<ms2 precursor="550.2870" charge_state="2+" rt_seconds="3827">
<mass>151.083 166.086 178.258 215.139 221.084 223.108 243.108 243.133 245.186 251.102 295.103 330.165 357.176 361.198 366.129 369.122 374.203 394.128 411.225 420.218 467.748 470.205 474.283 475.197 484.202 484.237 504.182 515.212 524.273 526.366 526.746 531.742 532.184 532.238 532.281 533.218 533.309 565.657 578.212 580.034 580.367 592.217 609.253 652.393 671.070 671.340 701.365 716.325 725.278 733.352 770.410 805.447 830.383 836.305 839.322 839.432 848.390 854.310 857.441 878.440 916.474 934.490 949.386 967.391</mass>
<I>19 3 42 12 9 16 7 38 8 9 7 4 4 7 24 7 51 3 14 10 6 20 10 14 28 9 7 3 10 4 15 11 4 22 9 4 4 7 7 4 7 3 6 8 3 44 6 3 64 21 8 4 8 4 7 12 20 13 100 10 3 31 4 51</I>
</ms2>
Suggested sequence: LESVFKTEF (99%)
Error: -0.3 ppm; Explained intensity: 32%; Cleavages seen: 6 of 8; Precursor neutral mass: 1098.559 Da; Order not fixed by the main ion series: L1-E2, K6-T7
Annotated peaks:
166.086,y1
215.139,a2
243.133,b2
330.165,b3
411.225,b4-H2O
420.218,y7-H2O(2+)
467.748,b8(2+)
524.273,y4
671.340,y5
770.410,y6
805.447,b7
839.432,y7-H2O
857.441,y7
916.474,b8-H2O
934.490,b8

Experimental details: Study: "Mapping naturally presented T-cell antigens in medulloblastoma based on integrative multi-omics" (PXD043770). Species sampled: Homo sapiens. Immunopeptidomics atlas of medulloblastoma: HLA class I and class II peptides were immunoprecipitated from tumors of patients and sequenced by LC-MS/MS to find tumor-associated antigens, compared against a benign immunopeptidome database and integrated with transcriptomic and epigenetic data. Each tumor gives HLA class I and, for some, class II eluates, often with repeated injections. Experimental condition: material: brain tumor tissue; clinical group: medulloblastoma; extract: HLA class I immunoprecipitation (W6/32). Keep in mind that nobody digested this sample with a protease before measuring it. Instrument: Orbitrap Fusion Lumos; fragmentation: CID.